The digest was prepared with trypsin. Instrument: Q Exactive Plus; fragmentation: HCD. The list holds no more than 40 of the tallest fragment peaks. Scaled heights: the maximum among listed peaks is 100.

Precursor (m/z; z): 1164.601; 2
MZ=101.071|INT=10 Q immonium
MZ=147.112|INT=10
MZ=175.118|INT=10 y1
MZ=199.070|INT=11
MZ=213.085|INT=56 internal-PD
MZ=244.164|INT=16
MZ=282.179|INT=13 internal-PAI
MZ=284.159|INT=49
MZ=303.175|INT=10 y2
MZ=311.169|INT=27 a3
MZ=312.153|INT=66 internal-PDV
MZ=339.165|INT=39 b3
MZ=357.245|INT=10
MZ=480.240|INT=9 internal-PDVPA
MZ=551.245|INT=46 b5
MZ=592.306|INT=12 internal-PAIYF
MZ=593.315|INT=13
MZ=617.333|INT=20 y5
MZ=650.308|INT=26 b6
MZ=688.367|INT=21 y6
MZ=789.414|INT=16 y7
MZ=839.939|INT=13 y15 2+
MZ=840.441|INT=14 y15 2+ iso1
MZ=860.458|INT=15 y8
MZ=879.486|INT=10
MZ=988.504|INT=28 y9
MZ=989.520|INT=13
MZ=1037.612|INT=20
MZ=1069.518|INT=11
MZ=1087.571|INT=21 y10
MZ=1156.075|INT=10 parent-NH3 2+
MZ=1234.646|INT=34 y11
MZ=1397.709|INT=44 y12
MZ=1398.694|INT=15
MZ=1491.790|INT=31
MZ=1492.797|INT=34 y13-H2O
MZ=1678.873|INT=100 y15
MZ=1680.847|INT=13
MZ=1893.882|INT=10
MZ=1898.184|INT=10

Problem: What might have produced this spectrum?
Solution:
- (-17.03)-QNIPDVPAIYFVQATASNIQR 99%

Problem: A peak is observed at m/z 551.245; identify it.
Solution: It is b5 at m/z 551.245: the first 5 residues (QNIPD), charge 1+.

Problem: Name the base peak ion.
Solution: At m/z 1678.873: y15, corresponding to the last 15 residues (PAIYFVQATASNIQR), charge 1+.

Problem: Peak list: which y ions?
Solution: y1, y2, y5, y6, y7, y8, y9, y10, y11, y12 and y15.

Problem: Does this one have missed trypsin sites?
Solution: No, none.